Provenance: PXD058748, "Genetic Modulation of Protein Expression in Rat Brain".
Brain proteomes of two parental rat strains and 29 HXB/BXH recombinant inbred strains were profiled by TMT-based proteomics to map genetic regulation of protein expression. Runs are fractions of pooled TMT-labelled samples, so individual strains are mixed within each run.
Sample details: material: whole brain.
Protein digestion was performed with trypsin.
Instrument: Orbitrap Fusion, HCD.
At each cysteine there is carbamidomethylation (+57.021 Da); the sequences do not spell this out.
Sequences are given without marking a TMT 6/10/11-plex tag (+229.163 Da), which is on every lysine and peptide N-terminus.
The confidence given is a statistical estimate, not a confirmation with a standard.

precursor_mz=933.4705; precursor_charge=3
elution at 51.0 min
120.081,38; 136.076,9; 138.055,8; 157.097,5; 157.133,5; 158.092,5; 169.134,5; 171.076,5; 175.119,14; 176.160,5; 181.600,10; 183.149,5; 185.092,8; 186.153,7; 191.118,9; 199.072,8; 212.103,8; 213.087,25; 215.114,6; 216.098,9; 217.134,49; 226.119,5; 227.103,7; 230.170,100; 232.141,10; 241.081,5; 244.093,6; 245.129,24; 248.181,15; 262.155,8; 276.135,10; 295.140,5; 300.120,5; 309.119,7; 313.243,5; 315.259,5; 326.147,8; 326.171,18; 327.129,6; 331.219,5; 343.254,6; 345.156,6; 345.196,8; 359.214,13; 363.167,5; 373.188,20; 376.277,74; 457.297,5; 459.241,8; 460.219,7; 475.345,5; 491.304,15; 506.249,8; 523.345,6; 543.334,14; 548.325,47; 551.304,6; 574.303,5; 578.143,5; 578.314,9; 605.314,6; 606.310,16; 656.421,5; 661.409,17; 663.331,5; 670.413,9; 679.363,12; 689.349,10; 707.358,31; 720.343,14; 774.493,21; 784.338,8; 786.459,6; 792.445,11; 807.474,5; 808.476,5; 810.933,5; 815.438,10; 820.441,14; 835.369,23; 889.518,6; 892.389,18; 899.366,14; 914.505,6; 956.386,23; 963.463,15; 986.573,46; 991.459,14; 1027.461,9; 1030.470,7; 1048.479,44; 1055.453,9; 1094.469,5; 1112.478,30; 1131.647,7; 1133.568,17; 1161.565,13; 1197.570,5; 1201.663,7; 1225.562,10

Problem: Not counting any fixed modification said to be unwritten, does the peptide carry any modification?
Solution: Yes, the peptide bears oxidation on M2.

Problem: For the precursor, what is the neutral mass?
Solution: Neutral mass: 2797.390 Da; formula: (m/z − 1.00728) × 3.

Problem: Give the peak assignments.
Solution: y1 +K 376.277, y2 +D 491.304, y3 +G 548.325, y4 +I 661.409, y5 +L 774.493, y6 +D 889.518, y7 +P 986.573, y9 +SQ 1201.663, b1 +E 359.214, b2 +M(ox) 506.249, b4 +YD 784.338, b5 +D 899.366, b6 +G 956.386, b7 +V 1055.453, b8 +G 1112.478, b9 +L 1225.562, b3-CH4SO 605.314, b4-CH4SO 720.343, b5-CH4SO 835.369, b6-CH4SO 892.389, b7-CH4SO 991.459, b8-CH4SO 1048.479, b8-H2O 1094.469, b9-CH4SO 1161.565, a1 331.219, a7 1027.461, a9 1197.570, internal PDL 326.171, internal FQS-H2O 345.156, internal FQS 363.167, internal PFQ 373.188, internal PFQS 460.219, F immonium 120.081, Y immonium 136.076, tag ion 230.170

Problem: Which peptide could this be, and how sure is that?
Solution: EM(ox)YDDGVGLPFQSQPDLIGDK
Posterior probability: 99%

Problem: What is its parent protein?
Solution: Protein O-GlcNAcase (Oga, Q8VIJ5), residues 734 to 754 (not unique: other genes encoding it, 1).

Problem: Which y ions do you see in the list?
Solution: y1, y2, y3, y4, y5, y6, y7 and y9.